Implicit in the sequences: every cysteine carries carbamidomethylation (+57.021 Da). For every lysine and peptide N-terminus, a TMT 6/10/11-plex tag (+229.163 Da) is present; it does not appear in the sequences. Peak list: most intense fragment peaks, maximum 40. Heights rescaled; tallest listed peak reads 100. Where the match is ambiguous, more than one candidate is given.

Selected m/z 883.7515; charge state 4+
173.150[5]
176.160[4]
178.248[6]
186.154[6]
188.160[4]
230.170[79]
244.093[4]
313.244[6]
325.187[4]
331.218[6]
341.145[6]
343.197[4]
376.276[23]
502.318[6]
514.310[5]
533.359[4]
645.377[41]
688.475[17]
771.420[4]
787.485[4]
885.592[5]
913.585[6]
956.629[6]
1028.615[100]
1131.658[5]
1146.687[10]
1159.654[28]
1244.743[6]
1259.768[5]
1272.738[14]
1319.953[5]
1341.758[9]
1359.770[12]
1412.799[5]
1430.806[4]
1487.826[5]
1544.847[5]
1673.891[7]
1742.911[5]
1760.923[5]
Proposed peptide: TKPQDMISAGGESVAGITAISGKPGDK
ID confidence: 99%
Lower-ranked matches: none found
Modifications: only the fixed ones; Formula: C142[13C]16H267N35[15N]4O48S; Calculated mass: 3530.9790 Da; Bonds covered: 16 of 26; Source protein: Calpastatin (CAST, P20810); Organism: Homo sapiens; Order not shown by the fragments: P3-Q4, V14-A19, S21-K23, P24-D26
Fragment assignments:
| m/z | ion |
|---|---|
| 376.276 | y(1) +K |
| 645.377 | y(4) +PGD |
| 1146.687 | y(7) +SGK |
| 1259.768 | y(8) +I |
| 331.218 | b(1) +T |
| 688.475 | b(2) +K |
| 913.585 | b(4) +PQ |
| 1028.615 | b(5) +D |
| 1159.654 | b(6) +M |
| 1272.738 | b(7) +I |
| 1359.770 | b(8) +S |
| 1430.806 | b(9) +A |
| 1487.826 | b(10) +G |
| 1544.847 | b(11) +G |
| 1673.891 | b(12) +E |
| 1760.923 | b(13) +S |
| 1341.758 | b(8)-H2O |
| 1412.799 | b(9)-H2O |
| 1742.911 | b(13)-H2O |
| 885.592 | a(4) |
| 1131.658 | a(6) |
| 1244.743 | a(7) |
| 244.093 | QD internal |
| 341.145 | PQD internal |
| 343.197 | AGIT internal |
| 502.318 | SGK internal |
| 230.170 | cleaved tag |

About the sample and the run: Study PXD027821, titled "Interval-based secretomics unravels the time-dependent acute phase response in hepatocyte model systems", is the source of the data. The sample derives from Homo sapiens. Sample details: material: secretome (cell culture supernatant). The peptides come from proteins digested with trypsin. For these measurements the instrument was Q Exactive.